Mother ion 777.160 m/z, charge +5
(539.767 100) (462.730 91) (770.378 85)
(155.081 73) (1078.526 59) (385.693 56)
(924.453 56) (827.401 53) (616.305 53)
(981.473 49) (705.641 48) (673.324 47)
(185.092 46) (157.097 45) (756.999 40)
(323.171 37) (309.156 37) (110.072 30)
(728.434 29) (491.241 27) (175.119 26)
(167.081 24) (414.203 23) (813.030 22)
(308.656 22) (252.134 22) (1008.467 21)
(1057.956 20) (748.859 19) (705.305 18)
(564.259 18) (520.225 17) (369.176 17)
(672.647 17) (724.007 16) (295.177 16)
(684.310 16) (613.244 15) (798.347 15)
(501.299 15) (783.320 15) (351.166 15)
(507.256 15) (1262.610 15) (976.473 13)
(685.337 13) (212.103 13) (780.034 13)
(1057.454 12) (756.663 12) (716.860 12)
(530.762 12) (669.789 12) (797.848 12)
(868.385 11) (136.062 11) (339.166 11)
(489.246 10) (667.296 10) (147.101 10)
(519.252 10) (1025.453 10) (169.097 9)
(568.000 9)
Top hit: (tmt)-RDS(ph)DM(ox)ASHIQQPGGHGNPGPAPSPSPGPGPGPGASER - likely or (tmt)-RDSDM(ox)AS(ph)HIQQPGGHGNPGPAPSPSPGPGPGPGASER - long shot
Protein: Asc-type amino acid transporter 1 (Slc7a10, P63115); Position in protein: 3-39; Taxon: Mus musculus
Peak labels, assuming the first:
175.119: y1
519.252: y5
616.305: y6
308.656: y6^2
673.324: y7
770.378: y8
385.693: y8^2
827.401: y9
414.203: y9^2
924.453: y10
462.730: y10^2
981.473: y11
491.241: y11^2
1078.526: y12
539.767: y12^2
1262.610: y14
501.299: b2
783.320: b4
613.244: b8^2
669.789: b9^2
797.848: b11^2
667.296: b16^3
1057.454: b17^2
705.305: b17^3
756.663: b19^3
530.762: y12-H2O^2
564.259: b8-H3PO4^2
748.859: b11-H3PO4^2
1008.467: b17-H3PO4^2
155.081: int(PG)
157.097: int(PS-CO)
167.081: int(PS-H2O)
169.097: int(PA)
185.092: int(PS)
212.103: int(NP)
252.134: int(PGP)
309.156: int(PGPG)
323.171: int(PGPA)
339.166: int(PSPG)
369.176: int(PSPS)
507.256: int(PGPAPS)
520.225: int(PGGHGN)
110.072: immonium H
798.347: b11^2 M+1
1057.956: b17^2 M+1

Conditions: Organism of origin: Mus musculus. Urea lysis, trypsin digestion, TMT 6/10-plex labelling, pTyr IP plus IMAC, pSer/pThr motif IP, high-pH fractionation, Fe-NTA; nanoLC-MS/MS on Q Exactive Plus/HF-X Orbitrap, HCD. Experimental condition: method: TMT labelled, phosphopeptide enrichment, LC-MS/MS. Proteins were proteolysed with trypsin. MS/MS fragmentation: HCD.